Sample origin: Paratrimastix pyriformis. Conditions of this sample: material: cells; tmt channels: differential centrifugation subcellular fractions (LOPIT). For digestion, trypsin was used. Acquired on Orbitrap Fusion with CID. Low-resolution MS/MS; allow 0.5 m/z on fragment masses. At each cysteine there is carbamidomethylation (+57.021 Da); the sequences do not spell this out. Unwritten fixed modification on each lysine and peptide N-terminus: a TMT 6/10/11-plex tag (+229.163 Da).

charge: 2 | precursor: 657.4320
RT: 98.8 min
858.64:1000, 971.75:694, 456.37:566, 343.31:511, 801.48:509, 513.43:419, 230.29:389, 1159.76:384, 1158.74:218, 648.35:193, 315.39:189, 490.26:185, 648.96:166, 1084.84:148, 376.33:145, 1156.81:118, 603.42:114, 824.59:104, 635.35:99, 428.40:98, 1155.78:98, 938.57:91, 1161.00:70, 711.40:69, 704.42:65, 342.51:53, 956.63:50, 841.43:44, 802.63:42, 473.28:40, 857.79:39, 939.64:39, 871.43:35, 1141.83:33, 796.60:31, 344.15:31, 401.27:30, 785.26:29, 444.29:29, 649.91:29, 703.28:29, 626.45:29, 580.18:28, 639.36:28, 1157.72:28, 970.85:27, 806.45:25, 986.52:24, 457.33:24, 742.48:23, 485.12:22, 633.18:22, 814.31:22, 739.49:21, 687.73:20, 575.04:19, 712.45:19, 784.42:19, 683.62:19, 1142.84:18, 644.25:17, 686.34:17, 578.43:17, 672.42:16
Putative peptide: LLGPTLNK
Posterior probability: 99%
Competing matches: none found
PTMs: only the fixed ones
Calculated mass: 1312.8484 Da
Explained intensity: 68%
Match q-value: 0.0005
Source protein: 60S ribosomal protein L10a (PAPYR_5675, A0ABQ8UKK6)
Organism: Paratrimastix pyriformis
Precursor neutral mass: 1312.849 Da
Peaks accounted for:
858.64:1000 y6, 971.75:694 y7, 456.37:566 b2, 343.31:511 b1, 801.48:509 y5, 513.43:419 b3, 230.29:389 none, 1159.76:384 none, 1158.74:218 none, 648.35:193 p-H2O 2+, 315.39:189 a1, 490.26:185 y2, 648.96:166 none, 1084.84:148 none, 376.33:145 y1, 1156.81:118 none, 603.42:114 y3, 824.59:104 b6, 635.35:99 none, 428.40:98 a2, 1155.78:98 none, 938.57:91 b7, 1161.00:70 none, 711.40:69 b5, 704.42:65 y4, 342.51:53 none, 956.63:50 none, 841.43:44 y6-NH3, 802.63:42 y5 M+1, 473.28:40 y2-NH3, 857.79:39 none, 939.64:39 b7 M+1, 871.43:35 none, 1141.83:33 none, 796.60:31 a6, 344.15:31 none, 401.27:30 y5 2+, 785.26:29 none, 444.29:29 none, 649.91:29 none, 703.28:29 none, 626.45:29 none, 580.18:28 none, 639.36:28 none, 1157.72:28 none, 970.85:27 none, 806.45:25 none, 986.52:24 none, 457.33:24 b2 M+1, 742.48:23 none, 485.12:22 none, 633.18:22 none, 814.31:22 none, 739.49:21 none, 687.73:20 none, 575.04:19 none, 712.45:19 b5 M+1, 784.42:19 none, 683.62:19 none, 1142.84:18 none, 644.25:17 none, 686.34:17 none, 578.43:17 none, 672.42:16 none